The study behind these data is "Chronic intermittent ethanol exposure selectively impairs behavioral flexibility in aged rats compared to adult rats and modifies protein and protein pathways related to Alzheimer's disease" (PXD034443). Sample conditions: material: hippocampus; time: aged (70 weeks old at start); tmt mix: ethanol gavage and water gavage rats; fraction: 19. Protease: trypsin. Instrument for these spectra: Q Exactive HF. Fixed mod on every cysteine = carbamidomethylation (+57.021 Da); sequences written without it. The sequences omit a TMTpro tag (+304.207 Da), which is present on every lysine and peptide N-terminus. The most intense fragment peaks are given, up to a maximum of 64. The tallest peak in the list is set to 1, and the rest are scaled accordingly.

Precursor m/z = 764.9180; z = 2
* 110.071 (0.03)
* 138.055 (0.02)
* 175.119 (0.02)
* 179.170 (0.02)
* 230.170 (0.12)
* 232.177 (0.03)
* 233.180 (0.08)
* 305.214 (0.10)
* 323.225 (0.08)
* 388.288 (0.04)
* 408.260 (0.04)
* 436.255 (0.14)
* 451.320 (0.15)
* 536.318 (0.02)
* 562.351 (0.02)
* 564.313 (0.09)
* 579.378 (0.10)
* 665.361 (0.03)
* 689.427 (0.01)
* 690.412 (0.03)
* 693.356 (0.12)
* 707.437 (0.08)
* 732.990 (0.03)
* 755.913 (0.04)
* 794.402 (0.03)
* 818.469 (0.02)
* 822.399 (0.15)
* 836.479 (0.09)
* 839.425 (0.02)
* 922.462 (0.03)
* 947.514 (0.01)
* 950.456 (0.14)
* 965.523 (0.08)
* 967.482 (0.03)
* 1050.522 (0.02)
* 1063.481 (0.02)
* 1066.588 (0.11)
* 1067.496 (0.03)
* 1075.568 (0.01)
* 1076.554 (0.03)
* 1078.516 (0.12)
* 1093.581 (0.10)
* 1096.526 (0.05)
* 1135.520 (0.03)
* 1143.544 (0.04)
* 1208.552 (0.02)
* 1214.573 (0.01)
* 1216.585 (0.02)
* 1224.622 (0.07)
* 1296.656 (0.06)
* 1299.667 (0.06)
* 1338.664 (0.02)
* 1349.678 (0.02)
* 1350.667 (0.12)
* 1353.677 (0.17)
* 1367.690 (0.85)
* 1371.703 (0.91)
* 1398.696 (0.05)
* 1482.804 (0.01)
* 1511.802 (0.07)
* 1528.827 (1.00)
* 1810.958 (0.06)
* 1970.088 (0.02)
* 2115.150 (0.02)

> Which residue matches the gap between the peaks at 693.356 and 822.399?
A gap of 129.043 fits glutamate (E), residue mass 129.043.

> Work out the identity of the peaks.
451.320 = y1 +K | 579.378 = y2 +Q | 707.437 = y3 +Q | 836.479 = y4 +E | 965.523 = y5 +E | 1093.581 = y6 +Q | 436.255 = b1 +M | 564.313 = b2 +Q | 693.356 = b3 +E | 822.399 = b4 +E | 950.456 = b5 +Q | 1078.516 = b6 +Q | 562.351 = y2-NH3 | 689.427 = y3-H2O | 690.412 = y3-NH3 | 818.469 = y4-H2O | 947.514 = y5-H2O | 1075.568 = y6-H2O | 1076.554 = y6-NH3 | 408.260 = a1 | 536.318 = a2 | 665.361 = a3 | 794.402 = a4 | 922.462 = a5 | 1050.522 = a6 | 755.913 = precursor-H2O²⁺ | 1528.827 = precursor | 305.214 = cleaved tag

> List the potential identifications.
MQEEQQK (confidence 0.99)

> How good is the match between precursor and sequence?
The calculated value is m/z 764.9179, and the resulting error is +0.1 ppm.

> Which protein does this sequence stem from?
RCG59981 (Elfn2, A6HSL8), residues 424 to 430.